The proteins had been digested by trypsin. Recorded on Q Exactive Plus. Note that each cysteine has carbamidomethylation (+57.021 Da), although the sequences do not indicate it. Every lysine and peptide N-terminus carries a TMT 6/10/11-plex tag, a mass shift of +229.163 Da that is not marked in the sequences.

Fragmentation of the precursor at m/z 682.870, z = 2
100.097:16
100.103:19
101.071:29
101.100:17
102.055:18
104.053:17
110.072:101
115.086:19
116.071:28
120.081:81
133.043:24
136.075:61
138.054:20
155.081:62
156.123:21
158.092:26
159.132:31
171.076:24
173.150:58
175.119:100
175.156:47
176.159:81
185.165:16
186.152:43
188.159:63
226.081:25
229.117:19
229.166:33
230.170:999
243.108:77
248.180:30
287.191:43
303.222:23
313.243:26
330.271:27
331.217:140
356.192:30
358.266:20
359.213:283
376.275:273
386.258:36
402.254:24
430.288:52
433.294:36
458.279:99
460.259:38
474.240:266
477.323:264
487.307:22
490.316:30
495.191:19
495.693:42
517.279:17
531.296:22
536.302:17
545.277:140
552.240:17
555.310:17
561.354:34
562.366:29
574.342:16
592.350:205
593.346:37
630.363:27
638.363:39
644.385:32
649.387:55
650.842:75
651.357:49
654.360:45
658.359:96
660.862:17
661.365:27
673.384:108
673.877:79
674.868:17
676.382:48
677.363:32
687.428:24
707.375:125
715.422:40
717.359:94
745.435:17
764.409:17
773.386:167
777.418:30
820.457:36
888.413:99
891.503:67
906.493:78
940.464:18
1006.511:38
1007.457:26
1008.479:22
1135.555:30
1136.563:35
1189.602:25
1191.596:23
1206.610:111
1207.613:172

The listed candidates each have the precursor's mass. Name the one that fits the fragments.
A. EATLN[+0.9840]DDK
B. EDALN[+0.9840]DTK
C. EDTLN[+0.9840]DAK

The peptide is EDALN[+0.9840]DTK (B).

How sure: 0.99
Peak identities:
376.275,y1
477.323,y2
592.350,y3
707.375,y4
820.457,y5
891.503,y6
359.213,b1
474.240,b2
545.277,b3
658.359,b4
773.386,b5
888.413,b6
358.266,y1-H2O
574.342,y3-H2O
331.217,a1
517.279,a3
630.363,a4
102.055,immonium E
230.170,whole tag